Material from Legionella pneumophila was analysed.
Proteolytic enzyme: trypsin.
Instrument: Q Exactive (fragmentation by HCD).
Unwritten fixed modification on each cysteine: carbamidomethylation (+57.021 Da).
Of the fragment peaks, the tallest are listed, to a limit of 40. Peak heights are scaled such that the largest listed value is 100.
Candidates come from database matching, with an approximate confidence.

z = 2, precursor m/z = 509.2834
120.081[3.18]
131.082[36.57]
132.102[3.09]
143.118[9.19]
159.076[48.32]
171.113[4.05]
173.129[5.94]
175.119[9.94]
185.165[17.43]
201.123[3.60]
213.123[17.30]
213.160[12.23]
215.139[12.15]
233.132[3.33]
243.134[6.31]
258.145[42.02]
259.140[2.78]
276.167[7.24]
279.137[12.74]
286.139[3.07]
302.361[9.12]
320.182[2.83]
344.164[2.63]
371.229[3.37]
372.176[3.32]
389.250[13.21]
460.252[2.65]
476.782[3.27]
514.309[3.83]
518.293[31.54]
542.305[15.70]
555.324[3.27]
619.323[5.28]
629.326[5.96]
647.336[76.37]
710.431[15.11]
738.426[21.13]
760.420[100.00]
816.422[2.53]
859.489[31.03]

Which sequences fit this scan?
SAVLEELTR (confident, 99%)

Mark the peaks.
760.420 -> y6 | 647.336 -> y5 | 159.076 -> b2 | 258.145 -> b3 | 131.082 -> a2 | 518.293 -> y4 | 859.489 -> y7 | 185.165 -> int VL-CO | 389.250 -> y3 | 213.160 -> int VL | 215.139 -> int LT | 175.119 -> y1 | 143.118 -> int AV-CO | 276.167 -> y2 | 243.134 -> int LE | 171.113 -> int AV | 371.229 -> b4 | 372.176 -> int LEE | 259.140 -> y2-NH3

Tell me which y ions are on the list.
y1, y2, y3, y4, y5, y6 and y7.

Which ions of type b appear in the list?
b2, b3 and b4.

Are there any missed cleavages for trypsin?
None.

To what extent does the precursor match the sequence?
Calculated m/z 509.2824 implies an error of +2.0 ppm.